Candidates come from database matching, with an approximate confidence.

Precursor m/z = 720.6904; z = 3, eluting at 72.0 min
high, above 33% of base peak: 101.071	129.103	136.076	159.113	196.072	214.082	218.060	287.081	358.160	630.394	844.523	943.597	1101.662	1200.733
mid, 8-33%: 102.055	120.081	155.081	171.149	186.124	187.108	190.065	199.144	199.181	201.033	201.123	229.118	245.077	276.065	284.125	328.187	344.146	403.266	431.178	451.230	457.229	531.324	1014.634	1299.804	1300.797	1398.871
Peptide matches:
  LLC[+57.0215]DLYEAFSDAESLTGKK (low)
Peak assignments: imm E 102.055 | imm F 120.081 | y1-H2O 129.103 | imm Y 136.076 | a2 199.181
Probably co-isolated: GC[+57.0215]SVEDIVVVSAVTLVQAGKK (3+), giving b2 218.060 | y4 403.266 | y5 531.324 | y6 630.394 | y8 844.523 | y9 943.597 | y10 1014.634 | y11 1101.662 | y12 1200.733 | y13 1299.804 | y14 1398.871

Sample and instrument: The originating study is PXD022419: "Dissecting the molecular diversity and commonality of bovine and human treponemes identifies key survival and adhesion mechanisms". Sample details: material: cell pellet. Proteolytic enzyme: trypsin. Spectra from Q Exactive.